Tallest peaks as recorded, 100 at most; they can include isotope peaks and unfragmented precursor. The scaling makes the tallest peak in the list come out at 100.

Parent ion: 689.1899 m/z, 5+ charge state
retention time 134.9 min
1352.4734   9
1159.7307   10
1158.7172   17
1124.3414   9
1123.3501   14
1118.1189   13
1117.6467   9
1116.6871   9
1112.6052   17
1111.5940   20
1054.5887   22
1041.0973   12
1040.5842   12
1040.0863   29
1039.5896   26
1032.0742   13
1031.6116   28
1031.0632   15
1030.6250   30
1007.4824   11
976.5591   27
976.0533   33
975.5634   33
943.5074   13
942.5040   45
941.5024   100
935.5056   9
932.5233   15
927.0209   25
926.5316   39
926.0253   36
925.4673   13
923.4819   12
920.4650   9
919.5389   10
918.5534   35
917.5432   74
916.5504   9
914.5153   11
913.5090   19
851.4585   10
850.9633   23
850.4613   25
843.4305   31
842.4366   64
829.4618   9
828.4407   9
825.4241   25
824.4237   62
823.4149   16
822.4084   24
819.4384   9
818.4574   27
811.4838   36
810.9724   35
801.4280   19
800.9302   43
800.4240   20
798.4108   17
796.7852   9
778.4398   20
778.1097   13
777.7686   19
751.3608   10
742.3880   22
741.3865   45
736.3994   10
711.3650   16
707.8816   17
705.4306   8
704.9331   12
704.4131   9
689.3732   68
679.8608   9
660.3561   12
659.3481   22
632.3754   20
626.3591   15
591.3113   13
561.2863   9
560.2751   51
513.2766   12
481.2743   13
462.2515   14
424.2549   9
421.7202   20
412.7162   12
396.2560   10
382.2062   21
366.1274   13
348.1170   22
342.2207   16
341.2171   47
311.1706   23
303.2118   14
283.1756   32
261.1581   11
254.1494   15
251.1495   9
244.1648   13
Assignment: LRNELDTVLGPGVQVTEPDLHKLPYLQAVVK (50%); LRNEIDTVLGPGVQVTEPDLHKLPYLQAVVK (50%)
Neutral mass: 3440.913 Da
Ions assigned, assuming the first: {"941.5024": "b8", "917.5432": "y8", "842.4366": "b7", "824.4237": "b7-H2O", "942.5040": "b8 13C", "741.3865": "b6", "926.5316": "y16 2+ 13C", "926.0253": "y16 2+", "918.5534": "y8 13C", "810.9724": "y14 2+", "975.5634": "y17 2+", "1030.6250": "y9", "1040.0863": "y18 2+ 13C", "1039.5896": "y18 2+", "825.4241": "b7-H2O 13C", "311.1706": "internal GPGV", "1054.5887": "b9", "742.3880": "b6 13C", "382.2062": "internal PGVQ", "778.4398": "y21 3+ 13C2", "1111.5940": "b10", "421.7202": "b7 2+", "913.5090": "a8", "777.7686": "y21 3+", "1158.7172": "y10", "1112.6052": "b10 13C", "1031.0632": "y18-NH3 2+", "254.1494": "internal PGV", "626.3591": "b5", "462.2515": "b8-H2O 2+", "943.5074": "b8 13C2", "778.1097": "y21 3+ 13C", "481.2743": "internal PGVQV", "923.4819": "b8-H2O", "412.7162": "b7-H2O 2+", "1040.5842": "y18 2+ 13C2", "704.9331": "y12 2+", "513.2766": "b4", "914.5153": "a8 13C", "1159.7307": "y10 13C", "1117.6467": "y20 2+", "251.1495": "internal LH", "796.7852": "y22 3+", "705.4306": "y12 2+ 13C"}

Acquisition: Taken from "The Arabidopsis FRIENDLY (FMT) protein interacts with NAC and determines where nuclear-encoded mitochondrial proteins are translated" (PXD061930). Origin (species): Arabidopsis thaliana. Seedlings grown 8 days in liquid medium, labelled 6 h with 100 µM biotin (optionally 1 h cycloheximide pre-treatment); streptavidin purification of biotinylated proteins, on-bead trypsin digestion; EASY-nLC 1000 with Q Exactive Plus. Recorded for this sample: material: seedlings; time: 8 days growth, 6 h biotin labelling; medium: liquid medium; extract: streptavidin-purified biotinylated proteins, on-bead trypsin digest. The digesting enzyme was trypsin. Tandem mass spectra were obtained on Q Exactive Plus.